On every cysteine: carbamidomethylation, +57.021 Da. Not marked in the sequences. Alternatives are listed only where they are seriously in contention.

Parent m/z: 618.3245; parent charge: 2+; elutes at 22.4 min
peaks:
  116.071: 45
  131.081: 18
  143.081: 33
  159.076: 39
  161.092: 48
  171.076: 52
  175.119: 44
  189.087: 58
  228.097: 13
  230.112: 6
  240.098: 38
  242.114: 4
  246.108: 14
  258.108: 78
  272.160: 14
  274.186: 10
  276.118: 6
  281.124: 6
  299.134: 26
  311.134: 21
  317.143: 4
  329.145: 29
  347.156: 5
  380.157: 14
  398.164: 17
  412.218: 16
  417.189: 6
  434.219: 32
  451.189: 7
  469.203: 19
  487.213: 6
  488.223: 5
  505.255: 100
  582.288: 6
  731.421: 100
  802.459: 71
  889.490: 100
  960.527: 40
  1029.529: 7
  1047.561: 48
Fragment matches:
  731.42 y6
  889.49 y8
  505.26 y4
  258.11 b3-H2O
  802.46 y7
  189.09 b2
  171.08 b2-H2O
  1047.56 y10
  161.09 a2
  175.12 y1
  960.53 y9
  159.08 int(SA)
  434.22 y3
  329.15 b4-H2O
  131.08 int(SA-CO)
  246.11 int(SAS)
  272.16 int(SAL)
  228.10 int(SAS-H2O)
  274.19 y2
  276.12 b3
  417.19 y3-NH3
  230.11 int(ASA)
  487.21 b6-H2O
  347.16 b4
  488.22 y4-NH3
  317.14 int(SASA)
Best candidate: STSASALLACVR
Chance of being right: 0.99
Alternative assignments: none found
Chemical formula: C50H90N16O18S
Monoisotopic mass: 1234.6340 Da
From protein: Talin rod domain-containing protein 1 (TLNRD1, Q9H1K6)
Residues: 222-233

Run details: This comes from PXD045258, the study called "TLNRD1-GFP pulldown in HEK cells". The origin of the sample is Homo sapiens. Conditions of this sample: strain: HEK293T; material: cell lysate; genotype: transient expression of GFP-TLNRD1; treatment: GFP-TLNRD1 bait; medium: DMEM with 10% fetal bovine serum; extract: GFP-Trap pulldown. Protease for the digest: trypsin. Measured on Orbitrap Fusion Lumos (HCD).